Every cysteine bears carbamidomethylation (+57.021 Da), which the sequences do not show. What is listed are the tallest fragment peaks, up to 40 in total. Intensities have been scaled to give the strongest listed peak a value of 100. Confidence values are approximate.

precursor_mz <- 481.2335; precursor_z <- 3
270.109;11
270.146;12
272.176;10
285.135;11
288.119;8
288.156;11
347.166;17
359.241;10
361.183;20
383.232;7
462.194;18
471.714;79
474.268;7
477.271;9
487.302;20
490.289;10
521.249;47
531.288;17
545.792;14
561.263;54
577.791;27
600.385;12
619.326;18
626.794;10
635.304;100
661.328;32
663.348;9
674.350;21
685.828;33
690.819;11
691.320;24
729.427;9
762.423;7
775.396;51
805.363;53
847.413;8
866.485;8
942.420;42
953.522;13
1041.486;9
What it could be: {"ATDIVHNCGLGER": 0.99}
Modifications: only the fixed ones | Formula: C58H96N20O21S | Monoisotopic mass: 1440.6780 Da | Precursor mass error: +0.5 ppm | Intensity explained: 57% | Cleavages seen: 10 of 12 | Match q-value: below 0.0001 | Protein: Phosphoribosylformylglycinamidine synthase (purL, Q1D9V4) | Species: Myxococcus xanthus
Assigned peaks:
  635.304 y11 2+
  471.714 y8 2+
  805.363 y7
  521.249 y9 2+
  942.420 y8
  685.828 y12 2+
  577.791 y10 2+
  691.320 y6
  361.183 y3
  619.326 b6-H2O
  531.288 y5
  270.109 b3-H2O
  626.794 y11-NH3 2+
  1041.486 y9
  288.119 b3
  474.268 y4
Apparently also in the isolation window: TTFHSHEIQALR, 3+, precursor 480.58. Ions: y3 359.241, y4 487.302, y5 600.385, y6 729.427, y7 866.485, y8 953.522

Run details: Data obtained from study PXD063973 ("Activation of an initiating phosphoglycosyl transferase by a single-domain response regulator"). The origin of the sample is Myxococcus xanthus DK 1622. Sample conditions: strain: DK1622 background; material: cells. The proteins were cleaved with trypsin. The instrument in this experiment was Orbitrap Exploris 480; ions were fragmented by HCD.